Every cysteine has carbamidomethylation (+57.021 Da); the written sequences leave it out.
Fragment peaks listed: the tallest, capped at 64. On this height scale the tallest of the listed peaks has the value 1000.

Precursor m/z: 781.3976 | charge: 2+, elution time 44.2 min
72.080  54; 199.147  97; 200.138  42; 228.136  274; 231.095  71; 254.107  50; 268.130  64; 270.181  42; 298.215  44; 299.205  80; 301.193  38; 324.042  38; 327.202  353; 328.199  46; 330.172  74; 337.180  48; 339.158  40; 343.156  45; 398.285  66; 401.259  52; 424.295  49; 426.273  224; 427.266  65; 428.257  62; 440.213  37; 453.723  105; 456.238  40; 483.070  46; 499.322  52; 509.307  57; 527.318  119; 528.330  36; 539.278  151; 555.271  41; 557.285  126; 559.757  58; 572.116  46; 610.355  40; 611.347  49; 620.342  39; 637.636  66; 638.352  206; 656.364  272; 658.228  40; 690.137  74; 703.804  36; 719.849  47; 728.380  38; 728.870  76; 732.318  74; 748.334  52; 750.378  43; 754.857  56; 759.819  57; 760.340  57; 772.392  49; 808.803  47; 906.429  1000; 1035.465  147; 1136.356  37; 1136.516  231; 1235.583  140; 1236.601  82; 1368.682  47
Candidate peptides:
  GAVVVTEPPSTGYER [highly likely, 90%]
Mods: none
Chemical formula: C68H108N18O24
Calculated mass: 1560.7784 Da
Precursor mass error: +1.4 ppm
Cleavages seen: 5 of 14
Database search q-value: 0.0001
Observed mass: 1560.781 Da
Order taken from the database: G1-V3, P8-R15
Peaks accounted for: 72.080 imm. V | 200.138 a3 | 228.136 b3 | 231.095 internal TE | 270.181 internal AVV | 299.205 a4 | 327.202 b4 | 426.273 b5 | 440.213 internal PPSTG | 453.723 y8++ | 499.322 a6 | 509.307 b6-H2O | 527.318 b6 | 559.757 y10-H2O++ | 638.352 b7-H2O | 656.364 b7 | 772.392 prec-H2O++ | 906.429 y8 | 1035.465 y9 | 1136.516 y10 | 1235.583 y11

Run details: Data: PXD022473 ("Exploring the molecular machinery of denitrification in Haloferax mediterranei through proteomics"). The origin of the sample is Haloferax mediterranei ATCC 33500. Recorded for this sample: strain: R-4 (ATCC 33500); material: membrane fraction (detergent micelles); genotype: wild type; treatment: anaerobic with 50 mM nitrate (denitrifying); time: 6 days anaerobic incubation; medium: 20% salt water with 0.5% yeast extract; extract: Triton X-100 solubilised membrane proteins; method: reversed-phase peptide LC, positive ESI QTOF, Auto MS/MS. Proteolysis: trypsin. How were the ions fragmented? By CID.